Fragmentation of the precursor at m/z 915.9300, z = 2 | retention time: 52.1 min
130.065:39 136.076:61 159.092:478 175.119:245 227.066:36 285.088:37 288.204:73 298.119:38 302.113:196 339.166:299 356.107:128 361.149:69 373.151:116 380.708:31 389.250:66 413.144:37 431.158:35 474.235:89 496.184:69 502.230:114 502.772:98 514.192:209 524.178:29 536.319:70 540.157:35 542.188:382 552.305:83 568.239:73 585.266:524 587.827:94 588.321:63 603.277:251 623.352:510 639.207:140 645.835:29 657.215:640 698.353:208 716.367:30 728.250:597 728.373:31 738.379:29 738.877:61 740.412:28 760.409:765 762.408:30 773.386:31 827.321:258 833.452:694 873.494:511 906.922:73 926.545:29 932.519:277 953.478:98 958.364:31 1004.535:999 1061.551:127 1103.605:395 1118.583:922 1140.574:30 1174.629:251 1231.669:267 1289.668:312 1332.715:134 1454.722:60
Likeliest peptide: (-17.03)-QDEWDAVMLHSFTLR
Match confidence: firm, 99%
PTMs: cyclisation to pyroglutamate on the N-terminus | Molecular formula: C82H119N21O25S | Error: +2.6 ppm | Species: Homo sapiens | Stretches of unproven order: Q1-D2
Annotated peaks: {"175.12": "y1", "288.20": "y2", "389.25": "y3", "536.32": "y4", "623.35": "y5", "760.41": "y6", "873.49": "y7", "1004.54": "y8", "502.77": "y8++", "1103.61": "y9", "552.31": "y9++", "587.83": "y10++", "1289.67": "y11", "738.38": "y12++", "227.07": "b2", "356.11": "b3", "542.19": "b4", "657.22": "b5", "728.25": "b6", "827.32": "b7", "958.36": "b8", "524.18": "b4-H2O", "639.21": "b5-H2O", "514.19": "a4", "906.92": "parent-H2O++", "302.11": "internal-WD", "373.15": "internal-WDA", "413.14": "internal-DEW-H2O", "431.16": "internal-DEW", "159.09": "imm W"}

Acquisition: organism=Homo sapiens. The sample: run type: fraction series; strain: MHCC97H; material: cells; health: hepatocellular carcinoma; method: Q Exactive, data-dependent LC-MS/MS; fraction: fraction 11. Fragmentation | HCD.